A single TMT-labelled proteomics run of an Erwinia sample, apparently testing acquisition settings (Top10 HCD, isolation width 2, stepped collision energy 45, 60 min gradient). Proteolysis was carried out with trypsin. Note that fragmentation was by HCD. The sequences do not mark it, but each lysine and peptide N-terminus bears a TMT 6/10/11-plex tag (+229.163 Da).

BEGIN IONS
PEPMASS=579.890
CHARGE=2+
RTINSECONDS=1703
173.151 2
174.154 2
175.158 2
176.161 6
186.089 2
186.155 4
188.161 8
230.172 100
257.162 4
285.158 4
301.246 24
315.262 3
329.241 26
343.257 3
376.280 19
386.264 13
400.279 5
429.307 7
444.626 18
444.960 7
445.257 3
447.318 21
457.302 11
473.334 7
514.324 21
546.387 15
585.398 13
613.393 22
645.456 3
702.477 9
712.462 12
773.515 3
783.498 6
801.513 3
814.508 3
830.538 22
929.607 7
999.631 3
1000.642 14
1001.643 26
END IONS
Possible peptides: {"VAAGAIAK": 0.40, "GIGAAIAK": 0.30, "VAGAAIAK": 0.05, "VAGVVQK": 0.05}
Precursor neutral mass: 1157.765 Da
Peak assignments for the first candidate:
- intact tag, 230.17
- a1, 301.25
- b1, 329.24
- y1, 376.28
- b2, 400.28
- y2-H2O, 429.31
- y2, 447.32
- b6, 712.46
- b7, 783.50
- y7, 830.54